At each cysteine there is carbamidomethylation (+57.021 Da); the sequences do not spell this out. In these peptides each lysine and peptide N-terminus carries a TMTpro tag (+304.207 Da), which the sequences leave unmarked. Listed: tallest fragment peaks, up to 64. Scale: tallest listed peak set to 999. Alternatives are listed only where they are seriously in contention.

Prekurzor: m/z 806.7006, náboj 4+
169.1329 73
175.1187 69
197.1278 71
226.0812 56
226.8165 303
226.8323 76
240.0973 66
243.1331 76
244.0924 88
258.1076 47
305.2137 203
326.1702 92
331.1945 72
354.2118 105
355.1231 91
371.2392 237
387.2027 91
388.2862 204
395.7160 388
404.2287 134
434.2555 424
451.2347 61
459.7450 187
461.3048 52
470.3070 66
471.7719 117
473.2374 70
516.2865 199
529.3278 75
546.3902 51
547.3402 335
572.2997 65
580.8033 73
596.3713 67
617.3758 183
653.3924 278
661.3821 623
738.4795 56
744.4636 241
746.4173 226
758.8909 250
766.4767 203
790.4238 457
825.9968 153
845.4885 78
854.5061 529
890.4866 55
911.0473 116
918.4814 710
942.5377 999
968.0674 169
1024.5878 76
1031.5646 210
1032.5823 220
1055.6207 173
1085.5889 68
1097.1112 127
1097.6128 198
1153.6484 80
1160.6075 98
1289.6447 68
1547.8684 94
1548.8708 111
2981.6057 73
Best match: ELNEQLEENLGYKLPVEFVPVR
Conf.: 99%
Mods: only the fixed ones; Calculated mass: 3222.7786 Da; Matched intensity: 76%; Measured neutral mass: 3222.773 Da
Peak annotations: {"int PV-CO": 169.13, "y1": 175.12, "int PV": 197.13, "int NE-H2O": 226.08, "int EQ-H2O": 240.10, "int LE": 243.13, "int NE": 244.09, "int EQ": 258.11, "whole tag": 305.21, "int PVE": 326.17, "y3-NH3": 354.21, "y3": 371.24, "b1": 434.26, "y4": 470.31, "y8++": 471.77, "int PVEF": 473.24, "b2-H2O": 529.33, "int KL": 546.39, "b2": 547.34, "int YK": 596.37, "y5": 617.38, "int GYK": 653.39, "b3": 661.38, "y10++": 744.46, "y6": 746.42, "int LGYK": 766.48, "b4": 790.42, "y11++": 826.00, "y7": 845.49, "y12++": 854.51, "a5": 890.49, "y13++": 911.05, "b5": 918.48, "y8": 942.54, "y14++": 968.07, "b6": 1031.56, "y15++": 1032.58, "y9": 1055.62, "y16++": 1097.11, "y16++ isotope": 1097.61, "y17++": 1153.65, "b7": 1160.61, "b8": 1289.64}

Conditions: Proteins were subjected to digestion with trypsin. These spectra were measured on Orbitrap Fusion Lumos.